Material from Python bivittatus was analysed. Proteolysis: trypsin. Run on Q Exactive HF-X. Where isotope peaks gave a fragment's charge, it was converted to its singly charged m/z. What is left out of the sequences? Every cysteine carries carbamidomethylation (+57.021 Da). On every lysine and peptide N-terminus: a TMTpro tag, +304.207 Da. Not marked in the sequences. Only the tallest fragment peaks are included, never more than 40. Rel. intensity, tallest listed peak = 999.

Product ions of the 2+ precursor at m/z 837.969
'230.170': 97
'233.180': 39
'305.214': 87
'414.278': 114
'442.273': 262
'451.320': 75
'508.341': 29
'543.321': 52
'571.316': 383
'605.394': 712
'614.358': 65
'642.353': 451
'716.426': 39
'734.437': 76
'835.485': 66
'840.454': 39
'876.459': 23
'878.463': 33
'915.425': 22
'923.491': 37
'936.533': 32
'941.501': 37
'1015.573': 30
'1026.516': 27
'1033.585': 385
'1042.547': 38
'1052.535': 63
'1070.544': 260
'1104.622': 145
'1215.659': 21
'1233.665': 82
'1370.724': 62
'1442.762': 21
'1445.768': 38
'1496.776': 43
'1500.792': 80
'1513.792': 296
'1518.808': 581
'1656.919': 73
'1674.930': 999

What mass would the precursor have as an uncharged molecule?
1673.923 Da, calculated as (m/z − 1.00728) × 2.

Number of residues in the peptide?
Residue count: 10.

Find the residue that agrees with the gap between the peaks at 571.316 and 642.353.
The gap comes to 71.037. The residue that fits is alanine (A), residue mass 71.037.

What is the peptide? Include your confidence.
HEAPTTEPGK 0.99

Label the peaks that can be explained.
ion	m/z
y1	451.32
y2	508.34
y3	605.39
y4	734.44
y5	835.49
y6	936.53
y7	1033.59
y8	1104.62
y9	1233.67
b1	442.27
b2	571.32
b3	642.35
b5	840.45
b6	941.50
b7	1070.54
y4-H2O	716.43
y7-H2O	1015.57
y9-H2O	1215.66
b6-H2O	923.49
b7-H2O	1052.54
a1	414.28
a2	543.32
a3	614.36
a7	1042.55
p	1674.93
cleaved tag	305.21